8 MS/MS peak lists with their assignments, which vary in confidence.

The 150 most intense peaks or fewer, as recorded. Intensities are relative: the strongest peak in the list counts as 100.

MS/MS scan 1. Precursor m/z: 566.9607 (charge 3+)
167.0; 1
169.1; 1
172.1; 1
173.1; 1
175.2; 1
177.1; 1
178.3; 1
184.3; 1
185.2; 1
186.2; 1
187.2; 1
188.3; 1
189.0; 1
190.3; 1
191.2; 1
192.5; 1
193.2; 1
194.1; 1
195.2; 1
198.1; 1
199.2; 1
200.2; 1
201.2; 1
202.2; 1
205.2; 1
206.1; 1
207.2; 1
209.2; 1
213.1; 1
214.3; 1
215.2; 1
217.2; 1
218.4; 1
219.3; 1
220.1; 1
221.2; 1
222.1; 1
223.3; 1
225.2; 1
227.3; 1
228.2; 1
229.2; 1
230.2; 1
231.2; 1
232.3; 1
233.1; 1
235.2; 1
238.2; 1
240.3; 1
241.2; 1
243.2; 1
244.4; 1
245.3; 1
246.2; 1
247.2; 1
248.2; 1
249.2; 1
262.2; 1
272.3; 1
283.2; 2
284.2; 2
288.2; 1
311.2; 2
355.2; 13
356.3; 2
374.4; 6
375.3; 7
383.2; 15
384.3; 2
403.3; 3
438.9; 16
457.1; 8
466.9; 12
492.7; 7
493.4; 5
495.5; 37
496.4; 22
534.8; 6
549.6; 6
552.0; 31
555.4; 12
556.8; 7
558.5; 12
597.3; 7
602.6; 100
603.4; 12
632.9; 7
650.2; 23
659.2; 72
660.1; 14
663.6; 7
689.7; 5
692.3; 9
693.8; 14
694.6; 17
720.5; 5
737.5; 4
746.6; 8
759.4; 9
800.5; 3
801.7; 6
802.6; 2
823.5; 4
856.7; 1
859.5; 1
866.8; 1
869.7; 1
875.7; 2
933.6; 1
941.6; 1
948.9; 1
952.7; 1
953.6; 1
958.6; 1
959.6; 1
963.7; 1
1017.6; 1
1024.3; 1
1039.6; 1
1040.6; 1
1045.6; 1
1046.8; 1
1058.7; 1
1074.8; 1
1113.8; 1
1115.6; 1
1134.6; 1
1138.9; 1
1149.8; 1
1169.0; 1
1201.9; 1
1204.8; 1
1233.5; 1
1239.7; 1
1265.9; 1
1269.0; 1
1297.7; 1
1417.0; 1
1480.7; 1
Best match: EGD(-18.01)VLTLLESEREAR [0.55] or E(-18.01)GDVLTLLESEREAR [0.25] or EGDVLT(-18.01)LLESEREAR [0.05] or another sequence or form [0.15]
The site of the modification is ambiguous.
Assignments (first sequence): 375.3 -> y3, 374.4 -> y6^2, 438.9 -> y7^2, 495.5 -> y8^2, 552.0 -> y9^2, 602.6 -> y10^2, 659.2 -> y11^2, 383.2 -> b4, 597.3 -> b6, 823.5 -> b8, 650.2 -> y11-18^2, 466.9 -> y12-18^3, 692.3 -> b7-18, 403.3 -> b8-18^2, 355.2 -> a4, 384.3 -> b4 isotope

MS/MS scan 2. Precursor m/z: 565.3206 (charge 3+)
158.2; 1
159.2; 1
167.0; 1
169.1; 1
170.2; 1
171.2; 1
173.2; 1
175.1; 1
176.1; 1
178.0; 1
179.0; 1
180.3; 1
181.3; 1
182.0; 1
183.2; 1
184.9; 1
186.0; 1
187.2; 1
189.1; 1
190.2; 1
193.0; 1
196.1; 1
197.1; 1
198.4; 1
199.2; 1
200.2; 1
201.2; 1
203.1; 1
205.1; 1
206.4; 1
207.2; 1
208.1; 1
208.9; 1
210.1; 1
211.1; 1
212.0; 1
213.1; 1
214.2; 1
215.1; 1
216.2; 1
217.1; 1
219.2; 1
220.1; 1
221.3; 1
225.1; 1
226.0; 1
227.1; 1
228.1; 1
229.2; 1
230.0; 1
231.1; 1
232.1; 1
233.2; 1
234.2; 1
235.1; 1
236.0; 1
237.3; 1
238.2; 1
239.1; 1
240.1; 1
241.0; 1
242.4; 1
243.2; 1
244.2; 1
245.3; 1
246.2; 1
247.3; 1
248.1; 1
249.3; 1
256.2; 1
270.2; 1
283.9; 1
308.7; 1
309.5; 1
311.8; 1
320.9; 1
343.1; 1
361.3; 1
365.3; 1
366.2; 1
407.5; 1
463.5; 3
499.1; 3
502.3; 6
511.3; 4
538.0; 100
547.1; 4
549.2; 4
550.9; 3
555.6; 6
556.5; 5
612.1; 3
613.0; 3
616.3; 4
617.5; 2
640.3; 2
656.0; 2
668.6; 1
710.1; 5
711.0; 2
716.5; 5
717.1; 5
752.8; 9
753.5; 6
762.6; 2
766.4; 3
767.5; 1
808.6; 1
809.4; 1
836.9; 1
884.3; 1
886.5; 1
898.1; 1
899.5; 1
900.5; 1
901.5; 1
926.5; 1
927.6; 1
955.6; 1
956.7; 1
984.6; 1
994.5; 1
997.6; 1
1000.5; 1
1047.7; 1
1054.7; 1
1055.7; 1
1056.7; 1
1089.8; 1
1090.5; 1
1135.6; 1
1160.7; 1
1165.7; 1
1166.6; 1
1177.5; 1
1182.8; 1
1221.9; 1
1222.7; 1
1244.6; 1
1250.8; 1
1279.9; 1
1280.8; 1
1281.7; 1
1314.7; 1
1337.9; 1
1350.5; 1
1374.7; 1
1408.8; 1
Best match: not identified

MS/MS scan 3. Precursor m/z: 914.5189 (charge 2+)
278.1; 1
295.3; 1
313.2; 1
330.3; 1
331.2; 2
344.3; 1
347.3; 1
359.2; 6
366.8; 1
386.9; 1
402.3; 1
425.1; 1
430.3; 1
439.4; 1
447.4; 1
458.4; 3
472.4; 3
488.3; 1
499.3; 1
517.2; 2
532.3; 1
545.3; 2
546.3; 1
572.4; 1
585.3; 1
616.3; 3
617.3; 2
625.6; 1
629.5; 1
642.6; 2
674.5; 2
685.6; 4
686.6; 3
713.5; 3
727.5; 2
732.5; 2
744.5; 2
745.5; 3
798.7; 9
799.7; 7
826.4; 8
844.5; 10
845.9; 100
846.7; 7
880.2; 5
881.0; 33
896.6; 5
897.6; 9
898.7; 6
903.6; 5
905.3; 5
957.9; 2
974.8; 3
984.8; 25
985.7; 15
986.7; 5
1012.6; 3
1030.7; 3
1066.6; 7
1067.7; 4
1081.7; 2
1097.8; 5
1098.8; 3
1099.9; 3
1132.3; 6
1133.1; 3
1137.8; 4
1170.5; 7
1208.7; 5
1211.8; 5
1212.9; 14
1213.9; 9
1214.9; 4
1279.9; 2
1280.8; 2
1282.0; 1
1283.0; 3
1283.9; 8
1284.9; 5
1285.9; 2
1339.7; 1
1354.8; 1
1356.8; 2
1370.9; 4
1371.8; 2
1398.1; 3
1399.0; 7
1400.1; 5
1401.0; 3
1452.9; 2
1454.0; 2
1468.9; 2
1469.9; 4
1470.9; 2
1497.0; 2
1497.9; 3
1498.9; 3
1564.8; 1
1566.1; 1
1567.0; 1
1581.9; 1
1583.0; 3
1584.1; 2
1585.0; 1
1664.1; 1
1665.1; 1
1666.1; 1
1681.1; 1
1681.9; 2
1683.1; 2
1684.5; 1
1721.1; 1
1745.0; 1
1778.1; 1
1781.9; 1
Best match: GC(+57.02)IVDAN(+0.98)LSVLNLVIVK [0.95]
Theoretical neutral mass: 1827.0176 Da
Precursor error: +3.1 ppm
Intensity explained: 40%
Cleavages seen: 12 of 16
Residues whose order the peaks leave open: G1-I3, N12-L13, V16-K17
Assignments: 359.2 -> y3, 458.4 -> y4, 685.6 -> y6, 798.7 -> y7, 897.6 -> y8, 984.8 -> y9, 1097.8 -> y10, 1212.9 -> y11, 1283.9 -> y12, 1399.0 -> y13, 1497.9 -> y14, 545.3 -> b5, 616.3 -> b6, 844.5 -> b8, 1030.7 -> b10, 1370.9 -> b13, 1469.9 -> b14, 1583.0 -> b15, 713.5 -> b7-18, 826.4 -> b8-18, 1012.6 -> b10-18, 1452.9 -> b14-17, 517.2 -> a5, 903.6 -> a9, 617.3 -> b6 isotope, 898.7 -> y8 isotope, 985.7 -> y9 isotope, 1098.8 -> y10 isotope, 1213.9 -> y11 isotope, 1284.9 -> y12 isotope, 1371.8 -> b13 isotope, 1400.1 -> y13 isotope, 1454.0 -> b14-17 isotope, 1470.9 -> b14 isotope, 1498.9 -> y14 isotope, 1584.1 -> b15 isotope

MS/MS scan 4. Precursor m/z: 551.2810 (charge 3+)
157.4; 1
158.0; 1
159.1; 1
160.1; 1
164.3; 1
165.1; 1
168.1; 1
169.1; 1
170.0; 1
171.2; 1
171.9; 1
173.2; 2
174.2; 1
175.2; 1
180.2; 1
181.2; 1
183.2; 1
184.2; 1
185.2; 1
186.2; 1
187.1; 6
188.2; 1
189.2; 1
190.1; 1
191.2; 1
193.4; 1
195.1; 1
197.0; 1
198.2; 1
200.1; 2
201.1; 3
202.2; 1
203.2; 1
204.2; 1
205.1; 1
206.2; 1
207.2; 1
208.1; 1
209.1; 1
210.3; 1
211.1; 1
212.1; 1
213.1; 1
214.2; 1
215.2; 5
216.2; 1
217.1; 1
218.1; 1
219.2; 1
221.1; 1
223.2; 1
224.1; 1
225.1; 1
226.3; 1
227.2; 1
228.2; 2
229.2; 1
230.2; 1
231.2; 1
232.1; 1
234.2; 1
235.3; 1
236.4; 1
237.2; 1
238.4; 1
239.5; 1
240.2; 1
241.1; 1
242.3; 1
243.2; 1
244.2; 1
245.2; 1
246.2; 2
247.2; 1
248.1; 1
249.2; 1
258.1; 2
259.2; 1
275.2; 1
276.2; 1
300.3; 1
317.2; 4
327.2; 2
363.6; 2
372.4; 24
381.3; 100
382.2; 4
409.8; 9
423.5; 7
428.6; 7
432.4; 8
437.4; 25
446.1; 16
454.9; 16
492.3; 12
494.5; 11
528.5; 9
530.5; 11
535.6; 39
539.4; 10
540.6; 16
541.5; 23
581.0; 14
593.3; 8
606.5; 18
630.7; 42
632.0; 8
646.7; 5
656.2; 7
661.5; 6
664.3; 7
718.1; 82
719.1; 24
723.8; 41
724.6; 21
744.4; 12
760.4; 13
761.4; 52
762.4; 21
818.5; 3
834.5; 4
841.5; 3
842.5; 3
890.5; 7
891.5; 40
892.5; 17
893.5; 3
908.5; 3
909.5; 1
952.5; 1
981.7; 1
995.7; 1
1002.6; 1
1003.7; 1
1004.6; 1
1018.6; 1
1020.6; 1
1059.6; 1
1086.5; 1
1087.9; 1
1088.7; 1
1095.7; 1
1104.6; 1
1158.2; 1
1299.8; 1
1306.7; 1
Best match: (+57.02)-MKLNISFPATGC(+57.02)QK [0.60] or MK(+57.02)LNISFPATGC(+57.02)QK [0.10] or another sequence or form [0.30]
The site of the modification is ambiguous.
Assignments (first sequence): 492.3 -> y4, 593.3 -> y5, 664.3 -> y6, 761.4 -> y7, 381.3 -> y7^2, 908.5 -> y8, 454.9 -> y8^2, 317.2 -> b2, 744.4 -> b6, 891.5 -> b7, 530.5 -> b9^2, 581.0 -> b10^2, 258.1 -> y2-17, 372.4 -> y7-18^2, 890.5 -> y8-18, 437.4 -> b7-18^2, 762.4 -> y7 isotope, 892.5 -> b7 isotope, 909.5 -> y8 isotope

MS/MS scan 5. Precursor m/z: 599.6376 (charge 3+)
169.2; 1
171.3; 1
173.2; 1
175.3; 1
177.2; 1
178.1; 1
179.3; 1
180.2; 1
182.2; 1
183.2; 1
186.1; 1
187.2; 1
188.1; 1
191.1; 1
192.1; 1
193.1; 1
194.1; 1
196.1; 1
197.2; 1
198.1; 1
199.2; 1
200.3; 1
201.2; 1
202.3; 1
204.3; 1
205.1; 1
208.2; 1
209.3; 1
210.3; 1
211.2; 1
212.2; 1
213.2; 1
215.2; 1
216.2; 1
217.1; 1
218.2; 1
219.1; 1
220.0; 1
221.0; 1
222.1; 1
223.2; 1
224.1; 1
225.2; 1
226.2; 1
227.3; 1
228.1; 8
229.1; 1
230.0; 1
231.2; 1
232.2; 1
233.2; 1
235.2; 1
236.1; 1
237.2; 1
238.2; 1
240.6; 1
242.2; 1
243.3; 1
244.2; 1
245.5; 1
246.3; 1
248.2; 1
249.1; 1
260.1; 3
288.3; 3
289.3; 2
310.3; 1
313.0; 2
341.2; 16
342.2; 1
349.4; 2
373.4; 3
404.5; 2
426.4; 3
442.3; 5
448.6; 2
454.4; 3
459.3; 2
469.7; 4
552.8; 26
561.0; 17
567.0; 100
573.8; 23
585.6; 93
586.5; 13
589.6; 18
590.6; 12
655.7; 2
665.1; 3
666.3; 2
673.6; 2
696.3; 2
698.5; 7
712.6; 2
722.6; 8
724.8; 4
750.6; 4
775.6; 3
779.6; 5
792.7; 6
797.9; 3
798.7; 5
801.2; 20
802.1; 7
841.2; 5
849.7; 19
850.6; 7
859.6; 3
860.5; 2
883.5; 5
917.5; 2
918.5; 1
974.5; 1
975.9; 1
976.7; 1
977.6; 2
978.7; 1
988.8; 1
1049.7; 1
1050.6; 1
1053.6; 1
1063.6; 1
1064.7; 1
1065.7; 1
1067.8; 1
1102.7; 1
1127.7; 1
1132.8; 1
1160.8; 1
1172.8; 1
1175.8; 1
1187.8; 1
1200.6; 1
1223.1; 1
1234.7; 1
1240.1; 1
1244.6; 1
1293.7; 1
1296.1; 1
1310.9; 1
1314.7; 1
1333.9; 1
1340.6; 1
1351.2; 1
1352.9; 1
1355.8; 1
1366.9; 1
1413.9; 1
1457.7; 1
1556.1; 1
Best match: VPTK(+43.01)RPTDYFAEMAK [0.20] or (+43.01)-VPTKRPTDYFAEMAK [0.10] or another sequence or form [0.70]
The site of the modification is ambiguous.
Assignments (first sequence): 349.4 -> y3, 696.3 -> y6, 859.6 -> y7, 665.1 -> y11^2, 750.6 -> y12^2, 801.2 -> y13^2, 849.7 -> y14^2, 567.0 -> y14^3, 722.6 -> b6, 469.7 -> b8^2, 724.8 -> b12^2, 561.0 -> y14-18^3 or y14-17^3, 860.5 -> y7 isotope

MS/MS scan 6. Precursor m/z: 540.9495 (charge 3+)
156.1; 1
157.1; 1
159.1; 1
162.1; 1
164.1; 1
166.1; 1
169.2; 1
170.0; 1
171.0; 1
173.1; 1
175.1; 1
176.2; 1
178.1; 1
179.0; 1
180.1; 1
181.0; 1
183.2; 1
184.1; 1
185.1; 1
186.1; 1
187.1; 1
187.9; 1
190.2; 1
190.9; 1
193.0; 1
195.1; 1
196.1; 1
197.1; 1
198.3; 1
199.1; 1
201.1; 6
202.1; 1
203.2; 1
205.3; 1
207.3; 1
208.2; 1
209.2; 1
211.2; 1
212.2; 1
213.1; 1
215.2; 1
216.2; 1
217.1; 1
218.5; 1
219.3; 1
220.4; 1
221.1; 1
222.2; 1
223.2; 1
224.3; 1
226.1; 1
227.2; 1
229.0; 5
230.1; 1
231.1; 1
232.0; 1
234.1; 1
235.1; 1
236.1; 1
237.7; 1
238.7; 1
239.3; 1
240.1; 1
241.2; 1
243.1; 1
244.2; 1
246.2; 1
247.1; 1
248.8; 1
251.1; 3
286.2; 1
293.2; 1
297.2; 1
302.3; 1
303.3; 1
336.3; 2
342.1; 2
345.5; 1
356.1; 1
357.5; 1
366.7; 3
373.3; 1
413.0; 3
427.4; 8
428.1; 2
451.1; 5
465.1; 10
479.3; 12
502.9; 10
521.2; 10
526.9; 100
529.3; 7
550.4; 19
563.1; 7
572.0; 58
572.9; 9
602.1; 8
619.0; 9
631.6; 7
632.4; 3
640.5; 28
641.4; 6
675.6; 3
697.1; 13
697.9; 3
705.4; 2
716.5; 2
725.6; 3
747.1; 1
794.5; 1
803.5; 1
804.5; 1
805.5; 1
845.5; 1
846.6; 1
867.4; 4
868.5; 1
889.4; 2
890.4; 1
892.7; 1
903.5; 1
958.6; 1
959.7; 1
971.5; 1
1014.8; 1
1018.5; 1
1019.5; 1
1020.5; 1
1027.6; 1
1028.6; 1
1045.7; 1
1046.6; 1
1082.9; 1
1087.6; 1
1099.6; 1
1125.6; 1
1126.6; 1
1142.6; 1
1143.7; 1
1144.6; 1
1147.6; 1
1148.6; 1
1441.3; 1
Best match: DLLHPSPEEEK(+43.01)RK [0.30] or another sequence or form [0.70]
Assignments: 366.7 -> y5^2, 572.0 -> y9^2, 640.5 -> y10^2, 427.4 -> y10^3, 697.1 -> y11^2, 465.1 -> y11^3, 502.9 -> y12^3, 229.0 -> b2, 479.3 -> b4, 889.4 -> b8, 201.1 -> a2, 890.4 -> b8 isotope

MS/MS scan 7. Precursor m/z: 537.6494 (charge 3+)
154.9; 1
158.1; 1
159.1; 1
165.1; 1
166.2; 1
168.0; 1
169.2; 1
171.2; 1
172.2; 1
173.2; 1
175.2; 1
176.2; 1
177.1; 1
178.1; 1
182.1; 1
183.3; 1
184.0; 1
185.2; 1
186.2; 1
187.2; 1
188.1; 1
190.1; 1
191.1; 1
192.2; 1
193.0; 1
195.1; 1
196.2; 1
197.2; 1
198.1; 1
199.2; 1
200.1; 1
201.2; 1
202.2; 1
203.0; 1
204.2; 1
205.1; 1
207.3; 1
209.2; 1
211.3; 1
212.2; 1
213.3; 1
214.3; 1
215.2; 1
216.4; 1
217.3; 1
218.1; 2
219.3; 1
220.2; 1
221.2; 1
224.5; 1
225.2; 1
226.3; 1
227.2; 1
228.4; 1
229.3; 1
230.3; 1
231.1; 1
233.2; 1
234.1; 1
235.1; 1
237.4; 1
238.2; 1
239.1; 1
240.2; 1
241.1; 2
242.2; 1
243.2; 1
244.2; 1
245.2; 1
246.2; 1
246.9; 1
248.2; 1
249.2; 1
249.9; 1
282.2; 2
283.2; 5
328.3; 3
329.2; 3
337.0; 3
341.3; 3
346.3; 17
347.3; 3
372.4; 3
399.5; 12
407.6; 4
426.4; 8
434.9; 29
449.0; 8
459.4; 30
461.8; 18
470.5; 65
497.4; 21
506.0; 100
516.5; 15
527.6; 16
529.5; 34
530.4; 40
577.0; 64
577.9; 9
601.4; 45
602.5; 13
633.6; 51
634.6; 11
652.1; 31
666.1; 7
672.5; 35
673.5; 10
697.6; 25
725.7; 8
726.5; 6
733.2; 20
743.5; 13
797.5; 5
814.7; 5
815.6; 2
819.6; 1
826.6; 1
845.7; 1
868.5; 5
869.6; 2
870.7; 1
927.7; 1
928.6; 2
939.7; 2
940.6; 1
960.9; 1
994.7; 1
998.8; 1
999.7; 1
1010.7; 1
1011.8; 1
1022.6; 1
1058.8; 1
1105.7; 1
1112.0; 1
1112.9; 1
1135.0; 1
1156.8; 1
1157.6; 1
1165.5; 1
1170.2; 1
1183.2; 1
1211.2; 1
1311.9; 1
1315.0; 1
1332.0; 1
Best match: (+43.01)-LRVDKAAAAAAALQAK [0.45] or LRVDK(+43.01)AAAAAAALQAK [0.40] or another sequence or form [0.15]
The site of the modification is ambiguous.
Assignments (first sequence): 218.1 -> y2, 346.3 -> y3, 459.4 -> y4, 530.4 -> y5, 601.4 -> y6, 672.5 -> y7, 337.0 -> y7^2, 743.5 -> y8, 372.4 -> y8^2, 814.7 -> y9, 407.6 -> y9^2, 797.5 -> b7, 868.5 -> b8, 434.9 -> b8^2, 939.7 -> b9, 470.5 -> b9^2, 506.0 -> b10^2, 577.0 -> b12^2, 633.6 -> b13^2, 697.6 -> b14^2, 733.2 -> b15^2, 329.2 -> y3-17, 399.5 -> b7^2 or y9-17^2, 602.5 -> y6 isotope, 673.5 -> y7 isotope, 815.6 -> y9 isotope, 869.6 -> b8 isotope, 940.6 -> b9 isotope

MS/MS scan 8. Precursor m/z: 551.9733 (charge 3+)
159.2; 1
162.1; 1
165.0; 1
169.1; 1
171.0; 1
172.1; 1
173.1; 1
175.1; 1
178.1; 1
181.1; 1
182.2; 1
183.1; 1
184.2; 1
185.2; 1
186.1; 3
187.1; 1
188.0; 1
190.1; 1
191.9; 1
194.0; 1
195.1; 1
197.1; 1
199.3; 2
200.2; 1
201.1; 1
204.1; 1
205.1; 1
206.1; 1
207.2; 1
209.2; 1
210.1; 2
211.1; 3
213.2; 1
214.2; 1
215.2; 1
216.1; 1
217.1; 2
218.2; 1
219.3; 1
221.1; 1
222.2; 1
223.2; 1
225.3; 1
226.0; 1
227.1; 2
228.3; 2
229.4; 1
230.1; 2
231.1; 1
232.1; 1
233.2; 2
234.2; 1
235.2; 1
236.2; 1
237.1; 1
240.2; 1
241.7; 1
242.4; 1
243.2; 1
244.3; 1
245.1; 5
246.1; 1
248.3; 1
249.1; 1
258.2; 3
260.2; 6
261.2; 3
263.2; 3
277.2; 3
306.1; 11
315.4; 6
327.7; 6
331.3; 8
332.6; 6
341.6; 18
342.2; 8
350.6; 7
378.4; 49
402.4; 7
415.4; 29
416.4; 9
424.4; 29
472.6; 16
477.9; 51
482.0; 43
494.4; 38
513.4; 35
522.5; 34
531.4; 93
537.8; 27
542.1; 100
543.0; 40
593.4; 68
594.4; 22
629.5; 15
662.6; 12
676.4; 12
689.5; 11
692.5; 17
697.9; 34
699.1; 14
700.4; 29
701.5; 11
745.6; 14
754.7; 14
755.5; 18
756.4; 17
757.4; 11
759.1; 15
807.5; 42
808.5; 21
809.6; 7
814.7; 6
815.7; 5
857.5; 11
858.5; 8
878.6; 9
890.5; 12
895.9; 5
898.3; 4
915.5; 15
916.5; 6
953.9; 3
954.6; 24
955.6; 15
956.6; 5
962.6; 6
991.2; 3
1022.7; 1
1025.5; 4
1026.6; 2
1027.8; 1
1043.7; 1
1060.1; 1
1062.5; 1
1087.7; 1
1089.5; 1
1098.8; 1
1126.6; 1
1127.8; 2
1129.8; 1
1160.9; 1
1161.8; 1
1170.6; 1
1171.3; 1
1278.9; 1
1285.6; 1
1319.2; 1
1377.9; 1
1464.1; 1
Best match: (+43.01)-RKTVTAM(+15.99)DVVYALK [0.55] or RK(+43.01)TVTAM(+15.99)DVVYALK [0.25] or another sequence or form [0.20]
The site of the modification is ambiguous.
Assignments (first sequence): 260.2 -> y2, 331.3 -> y3, 494.4 -> y4, 593.4 -> y5, 692.5 -> y6, 807.5 -> y7, 954.6 -> y8, 477.9 -> y8^2, 1025.5 -> y9, 513.4 -> y9^2, 629.5 -> b5, 315.4 -> b5^2, 700.4 -> b6, 424.4 -> b7^2, 962.6 -> b8, 482.0 -> b8^2, 531.4 -> b9^2, 662.6 -> b11^2, 697.9 -> b12^2, 754.7 -> b13^2, 415.4 -> b7-18^2, 522.5 -> b9-18^2, 745.6 -> b13-18^2, 594.4 -> y5 isotope, 701.5 -> b6 isotope, 808.5 -> y7 isotope, 955.6 -> y8 isotope, 1026.6 -> y9 isotope

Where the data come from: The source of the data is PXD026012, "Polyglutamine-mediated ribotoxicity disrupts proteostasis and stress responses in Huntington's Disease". Species in the dataset: Homo sapiens and Mus musculus. The study asks how polyglutamine-expanded huntingtin disrupts translation, leading to ribosome pausing, collisions and eIF5A depletion in Huntington's disease models. Proteomics was done on isolated polysomes, including RNase-digested polysomes, and on detergent-resistant aggregate fractions from HD mouse brain and cultured cells. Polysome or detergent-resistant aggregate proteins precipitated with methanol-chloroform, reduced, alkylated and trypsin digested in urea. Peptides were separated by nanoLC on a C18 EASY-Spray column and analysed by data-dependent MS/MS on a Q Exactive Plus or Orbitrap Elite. For digestion, trypsin was used. Expect fragment mass errors of up to 0.5 m/z.